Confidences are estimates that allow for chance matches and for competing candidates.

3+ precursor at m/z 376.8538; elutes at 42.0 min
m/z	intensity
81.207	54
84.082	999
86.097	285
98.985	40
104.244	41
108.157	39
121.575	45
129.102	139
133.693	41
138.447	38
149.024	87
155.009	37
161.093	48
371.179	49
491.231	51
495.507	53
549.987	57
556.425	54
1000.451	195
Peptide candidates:
* KKDEHC[Carbamidomethyl]SPK - 90%
Calculated monoisotopic mass: 1127.5393 Da; Error: +0.2 ppm; Matched intensity: 61%; Cleavages seen: 3 of 8; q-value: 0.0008; Residues the ladder does not order: D3-H5, C6-K9
Annotated peaks:
  491.231 y4
  1000.451 y8
  129.102 b2 2+
  371.179 p-NH3 3+
  84.082 immonium K-NH3

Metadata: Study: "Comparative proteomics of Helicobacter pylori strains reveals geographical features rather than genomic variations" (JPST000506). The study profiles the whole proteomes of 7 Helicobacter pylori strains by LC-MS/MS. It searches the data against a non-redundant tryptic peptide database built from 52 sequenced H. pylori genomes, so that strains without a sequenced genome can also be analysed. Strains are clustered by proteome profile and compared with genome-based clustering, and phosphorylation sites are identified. Sample details: organism: Helicobacter pylori. Peptides were produced with trypsin as the protease.